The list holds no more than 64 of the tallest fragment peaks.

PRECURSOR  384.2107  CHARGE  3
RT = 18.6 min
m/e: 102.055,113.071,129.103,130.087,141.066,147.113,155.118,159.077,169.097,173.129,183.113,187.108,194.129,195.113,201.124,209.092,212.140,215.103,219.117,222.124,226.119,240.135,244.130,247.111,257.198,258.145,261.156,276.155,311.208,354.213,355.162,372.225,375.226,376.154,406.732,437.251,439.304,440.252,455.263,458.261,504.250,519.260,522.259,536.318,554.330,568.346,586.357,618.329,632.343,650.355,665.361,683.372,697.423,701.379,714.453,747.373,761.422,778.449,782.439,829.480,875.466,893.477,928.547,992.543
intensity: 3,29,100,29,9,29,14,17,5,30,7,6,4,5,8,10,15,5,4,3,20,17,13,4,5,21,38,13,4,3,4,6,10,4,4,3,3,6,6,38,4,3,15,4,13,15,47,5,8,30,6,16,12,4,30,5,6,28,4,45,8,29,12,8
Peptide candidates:
1. GTVDKKM(ox)VEK: 0.99
PTMs: oxidation on M7
Calculated mass: 1149.6064 Da
Explained intensity: 63%
Backbone bonds with an ion: 8 of 9
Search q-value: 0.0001
Species: Homo sapiens
Stretches of unproven order: G1-T2
Annotated peaks: {"147.11": "y1", "276.16": "y2", "375.23": "y3", "522.26": "y4", "650.36": "y5", "778.45": "y6", "893.48": "y7", "992.54": "y8", "159.08": "b2", "258.15": "b3", "875.47": "b8", "129.10": "y1-H2O", "130.09": "y1-NH3", "458.26": "y4-CH4SO", "504.25": "y4-H2O", "586.36": "y5-CH4SO", "632.34": "y5-H2O", "714.45": "y6-CH4SO", "761.42": "y6-NH3", "829.48": "y7-CH4SO", "928.55": "y8-CH4SO", "141.07": "b2-H2O", "240.14": "b3-H2O", "355.16": "b4-H2O", "372.23": "internal-DKK", "376.15": "internal-M(ox)VE", "519.26": "internal-DKKM(ox)", "102.06": "Imm-E"}

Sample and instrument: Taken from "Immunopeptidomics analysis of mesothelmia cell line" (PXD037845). The sample material stems from Homo sapiens. Peptides analyzed as is, no protease digest. Tandem mass spectra were obtained on Orbitrap Fusion.